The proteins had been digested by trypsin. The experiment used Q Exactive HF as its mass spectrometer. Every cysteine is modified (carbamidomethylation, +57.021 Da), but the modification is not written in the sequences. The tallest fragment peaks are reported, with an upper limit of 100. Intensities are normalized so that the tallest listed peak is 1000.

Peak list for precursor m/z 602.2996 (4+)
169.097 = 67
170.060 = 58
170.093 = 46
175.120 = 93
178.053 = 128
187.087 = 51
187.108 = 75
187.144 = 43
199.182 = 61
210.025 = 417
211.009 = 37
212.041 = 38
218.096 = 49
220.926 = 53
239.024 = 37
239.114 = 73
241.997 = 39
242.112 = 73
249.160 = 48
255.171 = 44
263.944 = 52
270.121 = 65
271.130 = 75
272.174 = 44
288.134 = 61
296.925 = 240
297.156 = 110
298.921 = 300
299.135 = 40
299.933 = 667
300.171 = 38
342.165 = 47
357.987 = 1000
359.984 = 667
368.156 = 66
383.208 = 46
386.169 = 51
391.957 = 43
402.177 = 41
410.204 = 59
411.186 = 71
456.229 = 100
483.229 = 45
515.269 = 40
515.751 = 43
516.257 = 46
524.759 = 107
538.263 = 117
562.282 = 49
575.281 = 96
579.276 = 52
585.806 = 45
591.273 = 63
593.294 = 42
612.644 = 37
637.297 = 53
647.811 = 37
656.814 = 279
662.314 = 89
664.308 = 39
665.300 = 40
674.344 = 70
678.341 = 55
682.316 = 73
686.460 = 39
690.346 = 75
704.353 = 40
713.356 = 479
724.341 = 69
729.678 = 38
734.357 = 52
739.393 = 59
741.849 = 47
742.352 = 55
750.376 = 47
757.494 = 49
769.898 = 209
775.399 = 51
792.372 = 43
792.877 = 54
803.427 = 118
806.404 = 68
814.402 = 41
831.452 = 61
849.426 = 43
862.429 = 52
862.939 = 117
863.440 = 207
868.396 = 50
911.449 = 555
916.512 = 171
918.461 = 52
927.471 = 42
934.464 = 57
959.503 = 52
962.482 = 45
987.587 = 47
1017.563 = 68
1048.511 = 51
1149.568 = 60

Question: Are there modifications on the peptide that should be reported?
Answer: Negative.

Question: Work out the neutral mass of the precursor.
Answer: That works out to 2405.169 Da: (m/z − 1.00728) × 4.

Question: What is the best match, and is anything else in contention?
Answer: SGPGSPAQWLLYTHPTHSWQR 0.99

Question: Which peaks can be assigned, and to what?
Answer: y1+ = 175.12 | y5+ = 713.36 | y6+ = 814.40 | y7+ = 911.45 | y7++ = 456.23 | y8+ = 1048.51 | y8++ = 524.76 | y9+ = 1149.57 | y9++ = 575.28 | y10++ = 656.81 | y12++ = 769.90 | y13++ = 862.94 | y15++ = 962.48 | y16+++ = 674.34 | b3+ = 242.11 | b4+ = 299.14 | b5+ = 386.17 | b8+ = 682.32 | b9+ = 868.40 | y8-H2O++ = 515.75 | y10-H2O++ = 647.81 | y11-H2O++ = 704.35 | y14-NH3++ = 918.46 | b5-H2O+ = 368.16 | b8-H2O+ = 664.31 | int(PAQ) = 297.16 | int(YTH) = 402.18 | int(PGSPA) = 410.20 | int(PGSPAQ) = 538.26 | y8-H2O++ M+1 = 516.26 | y13++ M+1 = 863.44

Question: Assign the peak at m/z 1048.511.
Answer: m/z 1048.511 is assigned as y8+, that is, the last 8 residues (HPTHSWQR), charge 1+.